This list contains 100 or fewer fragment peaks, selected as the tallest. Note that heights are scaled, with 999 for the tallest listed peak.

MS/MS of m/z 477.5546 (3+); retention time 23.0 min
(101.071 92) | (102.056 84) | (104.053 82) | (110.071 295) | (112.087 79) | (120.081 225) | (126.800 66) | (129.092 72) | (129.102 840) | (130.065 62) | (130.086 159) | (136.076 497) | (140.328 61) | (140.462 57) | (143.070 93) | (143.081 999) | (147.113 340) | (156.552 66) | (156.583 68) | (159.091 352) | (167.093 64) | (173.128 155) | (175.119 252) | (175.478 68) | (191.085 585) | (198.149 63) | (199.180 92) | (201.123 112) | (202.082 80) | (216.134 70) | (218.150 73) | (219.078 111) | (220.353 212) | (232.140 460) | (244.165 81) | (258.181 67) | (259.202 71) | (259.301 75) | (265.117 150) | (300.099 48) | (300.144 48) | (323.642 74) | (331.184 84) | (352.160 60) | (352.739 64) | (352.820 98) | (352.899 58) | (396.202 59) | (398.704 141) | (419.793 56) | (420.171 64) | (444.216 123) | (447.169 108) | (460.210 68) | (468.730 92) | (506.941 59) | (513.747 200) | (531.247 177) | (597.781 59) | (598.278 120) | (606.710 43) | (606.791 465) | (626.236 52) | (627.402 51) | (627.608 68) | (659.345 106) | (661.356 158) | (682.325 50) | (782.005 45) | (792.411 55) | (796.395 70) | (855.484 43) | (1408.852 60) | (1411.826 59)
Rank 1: SMWTEHKSPDGR
Certainty: very strong
Lower-ranked matches: nothing close
Mods: none
Formula: C60H91N19O20S
Calculated monoisotopic mass: 1429.6408 Da
Precursor error: +0.8 ppm
Share of listed intensity explained: 35%
Bonds covered: 8 of 11
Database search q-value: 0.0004
Organism: Homo sapiens
Neutral mass: 1429.642 Da
Residues whose order the peaks leave open: S1-M2, T4-E5, P9-D10
Peak identities: {"102.056": "imm(E)", "104.053": "imm(M)", "110.071": "imm(H)", "112.087": "imm(R-NH3)", "159.091": "imm(W)", "175.119": "y1", "191.085": "a2", "219.078": "b2", "232.140": "y2", "398.704": "y7++", "444.216": "y4", "513.747": "y9++", "531.247": "y5", "597.781": "y10-H2O++", "598.278": "y10-NH3++", "606.791": "y10++", "659.345": "y6", "796.395": "y7"}

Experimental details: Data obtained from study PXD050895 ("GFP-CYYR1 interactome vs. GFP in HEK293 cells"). The sample was taken from Homo sapiens. GFP-Trap pull-down from transfected HEK293 lysates, on-bead trypsin/LysC digestion, C18 StageTip desalting; nanoLC (50 cm C18, 91 min gradient) on Q Exactive HF-X, data-dependent top-20 HCD, label-free quantification. Sample details: strain: HEK293; material: cell lysate; extract: GFP-Trap affinity pull-down. Enzymatic digestion was performed using trypsin. Acquisition details: instrument Q Exactive HF-X, fragmentation HCD.